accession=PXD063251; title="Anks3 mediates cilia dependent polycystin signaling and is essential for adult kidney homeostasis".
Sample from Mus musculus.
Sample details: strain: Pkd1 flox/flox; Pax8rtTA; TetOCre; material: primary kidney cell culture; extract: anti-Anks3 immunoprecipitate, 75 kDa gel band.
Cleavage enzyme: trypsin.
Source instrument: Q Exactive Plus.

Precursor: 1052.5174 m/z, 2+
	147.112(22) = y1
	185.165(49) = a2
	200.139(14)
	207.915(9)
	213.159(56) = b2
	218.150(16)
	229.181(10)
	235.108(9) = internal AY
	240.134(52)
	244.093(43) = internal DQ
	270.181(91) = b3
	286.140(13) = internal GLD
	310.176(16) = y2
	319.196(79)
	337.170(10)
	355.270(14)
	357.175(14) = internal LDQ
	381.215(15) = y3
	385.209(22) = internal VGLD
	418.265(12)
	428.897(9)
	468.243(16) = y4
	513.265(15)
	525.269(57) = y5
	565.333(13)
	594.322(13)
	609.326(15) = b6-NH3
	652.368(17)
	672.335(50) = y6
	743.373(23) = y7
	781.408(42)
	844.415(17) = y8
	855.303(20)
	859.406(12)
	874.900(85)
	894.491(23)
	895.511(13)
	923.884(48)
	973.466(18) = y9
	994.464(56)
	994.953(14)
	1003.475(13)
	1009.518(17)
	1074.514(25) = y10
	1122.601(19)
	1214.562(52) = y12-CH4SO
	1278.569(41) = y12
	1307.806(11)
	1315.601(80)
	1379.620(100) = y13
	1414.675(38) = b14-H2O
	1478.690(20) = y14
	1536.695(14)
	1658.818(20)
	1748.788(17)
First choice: IVGLDQVTGM[+15.9949]TETAFGSAYK
Conf.: 99%
Next best: n/a
Formula: C92H146N22O32S; Error: +0.4 ppm; Bonds covered: 15 of 19; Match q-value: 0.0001; Neutral mass: 2103.020 Da; Order not shown by the fragments: I1-V2, L4-Q6, G9-M10